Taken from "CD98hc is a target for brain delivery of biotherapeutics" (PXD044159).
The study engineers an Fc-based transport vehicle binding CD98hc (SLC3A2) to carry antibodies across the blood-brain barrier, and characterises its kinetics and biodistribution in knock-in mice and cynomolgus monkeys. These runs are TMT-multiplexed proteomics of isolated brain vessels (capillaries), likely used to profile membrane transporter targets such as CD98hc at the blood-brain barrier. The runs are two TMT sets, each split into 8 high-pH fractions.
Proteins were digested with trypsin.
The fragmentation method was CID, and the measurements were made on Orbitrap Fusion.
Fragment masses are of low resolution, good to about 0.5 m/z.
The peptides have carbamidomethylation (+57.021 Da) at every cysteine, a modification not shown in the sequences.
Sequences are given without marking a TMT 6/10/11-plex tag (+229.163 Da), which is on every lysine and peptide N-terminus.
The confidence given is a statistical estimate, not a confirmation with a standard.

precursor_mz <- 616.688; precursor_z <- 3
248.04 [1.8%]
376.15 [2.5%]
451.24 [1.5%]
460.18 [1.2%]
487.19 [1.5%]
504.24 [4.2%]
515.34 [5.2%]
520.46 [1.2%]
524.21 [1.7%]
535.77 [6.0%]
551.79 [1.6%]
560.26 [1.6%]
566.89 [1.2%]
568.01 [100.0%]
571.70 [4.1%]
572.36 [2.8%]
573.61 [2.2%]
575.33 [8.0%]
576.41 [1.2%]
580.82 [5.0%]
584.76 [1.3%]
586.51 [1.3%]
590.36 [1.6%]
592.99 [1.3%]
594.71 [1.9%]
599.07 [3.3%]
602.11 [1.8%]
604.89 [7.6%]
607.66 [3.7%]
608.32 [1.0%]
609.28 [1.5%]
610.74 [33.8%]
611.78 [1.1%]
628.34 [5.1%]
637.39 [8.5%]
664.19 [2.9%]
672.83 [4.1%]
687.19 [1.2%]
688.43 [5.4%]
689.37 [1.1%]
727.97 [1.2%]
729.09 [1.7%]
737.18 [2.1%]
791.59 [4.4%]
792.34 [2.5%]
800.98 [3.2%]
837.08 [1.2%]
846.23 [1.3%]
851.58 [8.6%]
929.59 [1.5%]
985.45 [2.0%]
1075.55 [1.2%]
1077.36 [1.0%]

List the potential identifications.
EHGTHQQLLAQK, probability 0.99

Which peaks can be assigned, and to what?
[(376.15, "y1"), (504.24, "y2"), (515.34, "b7-18(2+)"), (575.33, "y3"), (576.41, "y3 isotope"), (580.82, "b8(2+)"), (610.74, "precursor-18(3+)"), (628.34, "b9-18(2+)"), (637.39, "b9(2+)"), (672.83, "b10(2+)"), (688.43, "y4"), (689.37, "y4 isotope"), (791.59, "b5")]

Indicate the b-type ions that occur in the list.
b5, b8, b9 and b10.